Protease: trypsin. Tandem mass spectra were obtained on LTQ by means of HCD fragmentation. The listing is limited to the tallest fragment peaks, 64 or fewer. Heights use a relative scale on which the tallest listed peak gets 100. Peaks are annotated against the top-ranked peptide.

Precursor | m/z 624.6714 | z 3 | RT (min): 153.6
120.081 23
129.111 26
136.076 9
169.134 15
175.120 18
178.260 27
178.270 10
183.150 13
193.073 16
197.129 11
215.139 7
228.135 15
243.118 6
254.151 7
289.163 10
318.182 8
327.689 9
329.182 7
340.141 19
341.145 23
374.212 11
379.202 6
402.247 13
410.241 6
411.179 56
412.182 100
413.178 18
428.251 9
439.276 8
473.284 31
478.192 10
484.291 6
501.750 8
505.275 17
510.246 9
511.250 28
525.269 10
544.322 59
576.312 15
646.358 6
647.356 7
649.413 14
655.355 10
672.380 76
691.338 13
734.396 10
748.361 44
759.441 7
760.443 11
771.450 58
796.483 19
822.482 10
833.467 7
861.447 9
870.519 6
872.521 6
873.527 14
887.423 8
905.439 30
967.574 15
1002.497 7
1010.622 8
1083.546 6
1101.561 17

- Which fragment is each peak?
  immonium F (120.081), y1 (175.120), b3-18 (254.151), y2 (289.163), b4 (329.182), y3 (402.247), b5-18 (410.241), b5 (428.251), y4 (473.284), internal QSFD (478.192), y9^2+ (484.291), y5 (544.322), y6-17 (655.355), y6 (672.380), y7 (771.450), y8 (870.519), b9-18 (887.423), b9 (905.439), y9 (967.574), b10 (1002.497), b11-18 (1083.546), b11 (1101.561)

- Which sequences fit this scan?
  #1 ASLGVQSFDPVVQAAINR, probability 0.99